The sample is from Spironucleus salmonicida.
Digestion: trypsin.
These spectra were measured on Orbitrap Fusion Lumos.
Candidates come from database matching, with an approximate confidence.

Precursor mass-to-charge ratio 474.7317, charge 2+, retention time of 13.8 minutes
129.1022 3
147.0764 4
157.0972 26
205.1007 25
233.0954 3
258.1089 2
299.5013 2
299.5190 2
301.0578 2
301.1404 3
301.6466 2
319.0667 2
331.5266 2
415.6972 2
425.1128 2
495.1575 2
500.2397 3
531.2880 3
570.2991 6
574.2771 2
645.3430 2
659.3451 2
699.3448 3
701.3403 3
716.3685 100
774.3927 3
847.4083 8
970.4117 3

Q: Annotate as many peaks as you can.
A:
m/z 147.0764: y1 +Q
m/z 531.2880: y4 +RVE
m/z 659.3451: y5 +Q
m/z 716.3685: y6 +G
m/z 847.4083: y7 +M
m/z 233.0954: b2 +TM
m/z 574.2771: b5 +GQR
m/z 258.1089: y2-18
m/z 699.3448: y6-17
m/z 415.6972: y7-17^2
m/z 205.1007: a2

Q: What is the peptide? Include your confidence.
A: TMGQRVEQ, probability 0.99